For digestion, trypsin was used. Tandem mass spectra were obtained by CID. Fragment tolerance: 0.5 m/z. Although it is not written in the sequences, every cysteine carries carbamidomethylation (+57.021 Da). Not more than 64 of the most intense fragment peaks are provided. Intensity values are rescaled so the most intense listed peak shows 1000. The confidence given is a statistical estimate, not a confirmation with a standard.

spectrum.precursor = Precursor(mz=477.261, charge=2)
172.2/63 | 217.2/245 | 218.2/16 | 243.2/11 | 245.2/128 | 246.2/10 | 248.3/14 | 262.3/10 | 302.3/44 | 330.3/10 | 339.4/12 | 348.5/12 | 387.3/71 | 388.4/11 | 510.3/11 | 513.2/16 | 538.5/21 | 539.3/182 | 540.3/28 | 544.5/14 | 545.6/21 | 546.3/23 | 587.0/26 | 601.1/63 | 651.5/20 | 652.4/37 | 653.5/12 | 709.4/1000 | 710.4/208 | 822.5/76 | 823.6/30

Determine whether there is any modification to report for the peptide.
No reportable modification.

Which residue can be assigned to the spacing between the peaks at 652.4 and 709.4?
The difference is 57.0, which corresponds to glycine (G), residue mass 57.0.

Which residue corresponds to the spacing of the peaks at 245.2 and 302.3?
The difference is 57.1, which corresponds to glycine (G), residue mass 57.0.

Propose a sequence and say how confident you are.
MIGLGAYTK
Match probability: 99%

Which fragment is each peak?
539.3 (y5), 652.4 (y6), 709.4 (y7), 822.5 (y8), 245.2 (b2), 302.3 (b3), 217.2 (a2), 387.3 (a4), 540.3 (y5 isotope), 653.5 (y6 isotope), 710.4 (y7 isotope), 823.6 (y8 isotope)

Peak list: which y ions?
y5, y6, y7 and y8.

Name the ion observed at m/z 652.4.
m/z 652.4 = y6; the last 6 residues (LGAYTK), charge 1+.

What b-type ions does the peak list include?
b2 and b3.